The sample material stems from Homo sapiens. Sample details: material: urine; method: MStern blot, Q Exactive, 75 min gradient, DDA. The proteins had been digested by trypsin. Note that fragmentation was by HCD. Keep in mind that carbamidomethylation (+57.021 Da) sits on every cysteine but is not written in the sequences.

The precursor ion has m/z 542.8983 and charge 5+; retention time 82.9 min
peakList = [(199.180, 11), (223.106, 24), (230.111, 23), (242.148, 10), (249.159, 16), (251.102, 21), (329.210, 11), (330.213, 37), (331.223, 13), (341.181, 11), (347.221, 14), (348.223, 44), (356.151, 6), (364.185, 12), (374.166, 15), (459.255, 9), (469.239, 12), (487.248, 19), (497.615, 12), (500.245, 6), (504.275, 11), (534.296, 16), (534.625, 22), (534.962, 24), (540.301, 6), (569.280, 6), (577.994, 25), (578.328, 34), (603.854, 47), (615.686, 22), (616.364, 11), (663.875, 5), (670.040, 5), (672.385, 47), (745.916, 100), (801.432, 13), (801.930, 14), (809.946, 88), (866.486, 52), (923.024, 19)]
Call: TQSGLQSYLLQFHGLVRLVHQER picked at isotope +1 - probable, 90%
Modifications: none
Calculated monoisotopic mass: 2708.4511 Da
Intensity explained: 72%
Bond coverage: 11 of 22
Explained peaks:
- 569.28: y4
- 603.85: y10^2
- 672.39: y11^2
- 745.92: y12^2
- 497.62: y12^3
- 809.95: y13^2
- 540.30: y13^3
- 866.49: y14^2
- 577.99: y14^3
- 923.02: y15^2
- 615.69: y15^3
- 670.04: y16^3
- 230.11: b2
- 374.17: b4
- 487.25: b5
- 663.88: y11-NH3^2
- 801.43: y13-NH3^2
- 356.15: b4-H2O
- 469.24: b5-H2O
- 459.26: a5
- 223.11: SY-CO internal
- 242.15: LQ internal
- 251.10: SY internal
- 364.19: SYL internal
- 578.33: y14^3 isotope
- 801.93: y13-NH3^2 isotope